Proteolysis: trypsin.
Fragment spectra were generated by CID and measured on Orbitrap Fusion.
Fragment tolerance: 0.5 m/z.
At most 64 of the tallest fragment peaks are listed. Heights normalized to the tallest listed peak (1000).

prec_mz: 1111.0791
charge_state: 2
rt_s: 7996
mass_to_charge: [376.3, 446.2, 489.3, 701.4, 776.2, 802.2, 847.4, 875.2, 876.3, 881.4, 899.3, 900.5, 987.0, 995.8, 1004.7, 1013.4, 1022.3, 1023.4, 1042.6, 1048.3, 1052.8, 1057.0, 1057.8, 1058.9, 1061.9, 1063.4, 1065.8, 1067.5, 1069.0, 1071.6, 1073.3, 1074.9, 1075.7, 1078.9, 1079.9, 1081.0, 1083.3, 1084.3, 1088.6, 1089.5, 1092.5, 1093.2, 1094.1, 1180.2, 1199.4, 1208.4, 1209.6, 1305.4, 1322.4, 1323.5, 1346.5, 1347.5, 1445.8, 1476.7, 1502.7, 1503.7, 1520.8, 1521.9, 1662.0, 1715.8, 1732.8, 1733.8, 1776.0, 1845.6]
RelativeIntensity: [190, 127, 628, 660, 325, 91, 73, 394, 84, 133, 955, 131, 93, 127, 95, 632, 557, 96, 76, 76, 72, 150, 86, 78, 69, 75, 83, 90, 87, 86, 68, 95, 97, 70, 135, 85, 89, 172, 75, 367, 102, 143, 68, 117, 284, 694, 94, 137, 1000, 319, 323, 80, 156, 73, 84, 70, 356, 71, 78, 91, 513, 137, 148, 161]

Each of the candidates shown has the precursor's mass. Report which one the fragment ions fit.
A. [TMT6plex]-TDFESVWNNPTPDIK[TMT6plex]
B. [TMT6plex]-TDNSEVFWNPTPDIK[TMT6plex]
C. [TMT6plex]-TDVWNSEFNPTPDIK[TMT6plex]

B fits best.

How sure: very high
Ions assigned:
- 376.3: y_1
- 446.2: b_2
- 489.3: y_2
- 701.4: y_4
- 776.2: b_5
- 802.2: y_5
- 847.4: a_6
- 875.2: b_6
- 876.3: b_6 M+1
- 881.4: y_6-H2O
- 899.3: y_6
- 1013.4: y_7
- 1022.3: b_7
- 1023.4: b_7 M+1
- 1199.4: y_8
- 1208.4: b_8
- 1209.6: b_8 M+1
- 1305.4: b_9-NH3
- 1322.4: b_9
- 1323.5: b_9 M+1
- 1346.5: y_9
- 1347.5: y_9 M+1
- 1445.8: y_10
- 1502.7: b_11-H2O
- 1520.8: b_11
- 1521.9: b_11 M+1
- 1732.8: b_13
- 1733.8: b_13 M+1
- 1776.0: y_13
- 1845.6: b_14